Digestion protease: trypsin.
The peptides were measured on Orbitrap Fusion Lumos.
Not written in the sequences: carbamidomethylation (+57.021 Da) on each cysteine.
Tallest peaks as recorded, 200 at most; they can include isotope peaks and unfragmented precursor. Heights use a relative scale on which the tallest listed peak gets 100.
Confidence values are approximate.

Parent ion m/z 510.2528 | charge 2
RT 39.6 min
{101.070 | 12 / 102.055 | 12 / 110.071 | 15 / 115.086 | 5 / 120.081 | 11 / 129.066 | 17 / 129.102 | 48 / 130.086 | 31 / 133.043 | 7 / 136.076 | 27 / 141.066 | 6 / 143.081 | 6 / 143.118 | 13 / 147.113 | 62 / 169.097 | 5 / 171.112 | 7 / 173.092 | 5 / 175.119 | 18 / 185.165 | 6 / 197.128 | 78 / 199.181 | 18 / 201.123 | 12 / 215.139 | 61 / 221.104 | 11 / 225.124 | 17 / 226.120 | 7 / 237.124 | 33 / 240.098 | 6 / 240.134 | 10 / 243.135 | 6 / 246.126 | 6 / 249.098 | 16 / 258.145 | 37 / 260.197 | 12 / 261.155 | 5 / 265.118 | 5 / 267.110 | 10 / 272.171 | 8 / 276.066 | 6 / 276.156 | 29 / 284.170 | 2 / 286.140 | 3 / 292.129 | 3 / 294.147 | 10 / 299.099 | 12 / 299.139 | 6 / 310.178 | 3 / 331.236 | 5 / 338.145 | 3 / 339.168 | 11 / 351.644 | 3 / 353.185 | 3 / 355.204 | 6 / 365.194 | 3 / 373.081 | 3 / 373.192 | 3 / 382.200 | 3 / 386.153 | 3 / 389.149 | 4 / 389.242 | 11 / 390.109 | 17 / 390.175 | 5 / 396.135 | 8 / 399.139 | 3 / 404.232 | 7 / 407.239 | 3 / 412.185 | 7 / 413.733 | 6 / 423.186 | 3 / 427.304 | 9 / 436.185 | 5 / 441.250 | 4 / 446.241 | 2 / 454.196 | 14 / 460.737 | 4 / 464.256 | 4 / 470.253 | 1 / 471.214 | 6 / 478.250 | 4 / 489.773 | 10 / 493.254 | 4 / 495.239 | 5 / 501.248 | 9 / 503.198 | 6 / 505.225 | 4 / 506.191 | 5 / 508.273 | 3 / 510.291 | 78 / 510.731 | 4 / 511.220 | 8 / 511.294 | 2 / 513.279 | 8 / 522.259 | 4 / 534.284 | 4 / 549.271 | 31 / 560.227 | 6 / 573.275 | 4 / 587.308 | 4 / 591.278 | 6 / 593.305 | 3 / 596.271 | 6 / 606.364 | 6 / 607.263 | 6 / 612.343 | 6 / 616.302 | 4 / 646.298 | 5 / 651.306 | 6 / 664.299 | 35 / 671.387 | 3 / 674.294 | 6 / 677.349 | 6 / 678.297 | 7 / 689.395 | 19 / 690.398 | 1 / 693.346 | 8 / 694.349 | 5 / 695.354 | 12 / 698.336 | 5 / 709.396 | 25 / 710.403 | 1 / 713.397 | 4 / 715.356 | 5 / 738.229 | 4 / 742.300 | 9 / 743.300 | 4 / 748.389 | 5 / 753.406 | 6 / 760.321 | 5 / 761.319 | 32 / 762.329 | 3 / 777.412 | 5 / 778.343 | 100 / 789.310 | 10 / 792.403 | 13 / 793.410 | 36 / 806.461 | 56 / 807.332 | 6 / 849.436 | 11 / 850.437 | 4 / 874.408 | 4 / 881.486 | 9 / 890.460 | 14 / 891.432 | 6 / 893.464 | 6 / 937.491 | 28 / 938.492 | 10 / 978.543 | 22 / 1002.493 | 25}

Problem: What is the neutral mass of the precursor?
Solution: 1018.491 Da, which is the difference m/z − 1.00728 multiplied by 2.

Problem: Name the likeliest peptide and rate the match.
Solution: {"EHM(+15.99)FQALK": 0.99}

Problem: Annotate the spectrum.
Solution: 147.113 y1; 129.102 y1-H2O; 130.086 y1-NH3; 249.098 b2-H2O; 110.071 imm(H); 890.460 y7; 260.197 y2; 102.055 a1; 120.081 imm(F); 267.110 b2; 742.300 b6-H2O; 501.248 prec-H2O²⁺; 396.135 b3-H2O; 753.406 y6; 606.364 y5; 760.321 b6; 331.236 y3; 743.300 b6-H2O iso1; 386.153 a3

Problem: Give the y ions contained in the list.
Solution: y1, y2, y3, y5, y6 and y7.

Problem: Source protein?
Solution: EF-hand domain-containing protein (g.13585, A0A1B6F2P2, Cuerna arida), residues 22 to 29.